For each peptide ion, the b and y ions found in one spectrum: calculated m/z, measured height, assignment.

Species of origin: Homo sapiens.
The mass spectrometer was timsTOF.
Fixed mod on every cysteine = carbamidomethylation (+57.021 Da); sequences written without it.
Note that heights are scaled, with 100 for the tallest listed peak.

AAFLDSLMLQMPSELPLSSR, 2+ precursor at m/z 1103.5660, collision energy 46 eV
985.531 (100) <y_9>
559.320 (83) <y_5>
1244.630 (67) <y_11>
1090.560 (54) <b_10>
962.502 (53) <b_9>
518.261 (39) <b_5>
849.417 (37) <b_8>
1221.601 (34) <b_11>
1116.572 (30) <y_10>
1357.714 (26) <y_12>

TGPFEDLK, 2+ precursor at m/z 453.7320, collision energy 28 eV
748.388 (100) <y_6>
651.335 (80) <y_5>
532.240 (62) <b_5>
260.197 (53) <y_2>
375.224 (37) <y_3>
805.409 (28) <y_7>
504.266 (22) <y_4>

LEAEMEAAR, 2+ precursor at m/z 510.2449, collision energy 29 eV
777.356 (100) <y_7>
446.236 (32) <y_4>
706.319 (22) <y_6>
906.399 (18) <y_8>
246.156 (14) <y_2>
577.276 (12) <y_5>
314.171 (11) <b_3>
243.134 (10) <b_2>
317.193 (9) <y_3>
574.254 (7) <b_5>
845.371 (5) <b_8>

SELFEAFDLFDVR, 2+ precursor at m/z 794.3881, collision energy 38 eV
911.462 (100) <y_7>
982.499 (92) <y_8>
1258.610 (84) <y_10>
217.082 (77) <b_2>
330.166 (72) <b_3>
1111.542 (58) <y_9>
477.234 (56) <b_4>
649.367 (56) <y_5>
764.394 (56) <y_6>
939.409 (55) <b_8>
274.187 (53) <y_2>
536.283 (43) <y_4>
677.314 (43) <b_6>
1052.494 (39) <b_9>
606.277 (31) <b_5>
389.214 (28) <y_3>
824.383 (26) <b_7>

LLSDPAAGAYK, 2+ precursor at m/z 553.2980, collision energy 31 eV
879.421 (100) <y_9>
792.389 (78) <y_8>
677.362 (51) <y_7>
438.235 (46) <y_4>
580.309 (45) <y_6>
509.272 (38) <y_5>
314.207 (36) <b_3>
526.287 (36) <b_5>
381.213 (31) <y_3>
310.176 (28) <y_2>
959.483 (27) <b_10>
597.324 (25) <b_6>
725.383 (24) <b_8>
796.420 (16) <b_9>
992.505 (14) <y_10>

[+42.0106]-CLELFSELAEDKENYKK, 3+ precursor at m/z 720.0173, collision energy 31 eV
727.362 (100) <y_12++>
857.438 (81) <y_14++>
705.328 (64) <b_5>
921.960 (54) <y_15++>
800.896 (50) <y_13++>
809.452 (41) <y_6>
924.479 (40) <y_7>

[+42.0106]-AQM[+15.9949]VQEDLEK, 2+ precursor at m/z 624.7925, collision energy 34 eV
761.368 (100) <y_6>
389.239 (71) <y_3>
1007.471 (68) <y_8>
504.266 (66) <y_4>
242.114 (60) <b_2>
860.345 (53) <b_7>
633.309 (45) <y_5>
745.319 (45) <b_6>
973.430 (42) <b_8>
1135.530 (35) <y_9>
860.436 (24) <y_7>

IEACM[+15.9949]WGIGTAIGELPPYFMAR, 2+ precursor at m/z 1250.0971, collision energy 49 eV
1293.666 (100) <y_11>
994.518 (87) <y_8>
1206.528 (86) <b_11>
1376.634 (75) <b_13>
881.434 (71) <y_7>
1618.760 (60) <b_15>
807.316 (54) <b_6>
864.338 (48) <b_7>
784.381 (34) <y_6>
977.422 (34) <b_8>